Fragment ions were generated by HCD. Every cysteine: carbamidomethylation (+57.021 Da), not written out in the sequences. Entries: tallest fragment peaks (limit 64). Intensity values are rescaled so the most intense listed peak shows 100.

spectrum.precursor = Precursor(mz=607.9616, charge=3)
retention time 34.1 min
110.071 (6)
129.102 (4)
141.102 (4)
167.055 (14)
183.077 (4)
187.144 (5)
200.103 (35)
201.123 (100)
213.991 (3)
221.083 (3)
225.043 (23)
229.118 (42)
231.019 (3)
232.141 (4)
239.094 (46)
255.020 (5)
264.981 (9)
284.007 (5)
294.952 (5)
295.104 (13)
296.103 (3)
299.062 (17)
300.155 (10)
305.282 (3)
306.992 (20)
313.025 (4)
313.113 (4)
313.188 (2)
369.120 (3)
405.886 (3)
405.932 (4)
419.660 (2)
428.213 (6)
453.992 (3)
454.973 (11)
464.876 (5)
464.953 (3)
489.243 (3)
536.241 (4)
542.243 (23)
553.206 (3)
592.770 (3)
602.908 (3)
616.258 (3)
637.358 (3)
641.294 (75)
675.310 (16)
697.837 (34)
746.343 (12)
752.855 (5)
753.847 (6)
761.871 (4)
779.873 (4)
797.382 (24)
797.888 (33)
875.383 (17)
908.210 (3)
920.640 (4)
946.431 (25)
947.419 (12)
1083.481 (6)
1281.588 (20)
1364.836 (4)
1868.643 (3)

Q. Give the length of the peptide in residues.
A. Length: 17 residues.

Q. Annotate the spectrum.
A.
* 110.071 = H immonium
* 200.103 = internal AQ
* 201.123 = a2
* 229.118 = b2
* 232.141 = y2
* 300.155 = b3
* 313.188 = internal IAQ
* 428.213 = b4
* 489.243 = y4
* 542.243 = y10^2+
* 592.770 = y11^2+
* 641.294 = y12^2+
* 675.310 = y6
* 697.837 = y13^2+
* 746.343 = y7
* 752.855 = y14-18^2+
* 761.871 = y14^2+
* 797.382 = y15^2+
* 797.888 = y15^2+ isotope
* 875.383 = y8
* 946.431 = y9
* 1083.481 = y10
* 1281.588 = y12

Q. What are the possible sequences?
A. DIAQIPTHAEAGEQEGR
Confidence in the match: 99%

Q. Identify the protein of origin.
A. Zinc finger protein with KRAB and SCAN domains 4 (ZKSCAN4, Q969J2), residues 290 to 306.

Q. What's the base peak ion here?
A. m/z 201.123 corresponds to a2, i.e. the first 2 residues (DI), charge 1+, minus CO.

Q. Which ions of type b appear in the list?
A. b2, b3 and b4.

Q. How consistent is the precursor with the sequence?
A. Using the theoretical m/z of 607.9624, one obtains an error of -1.3 ppm.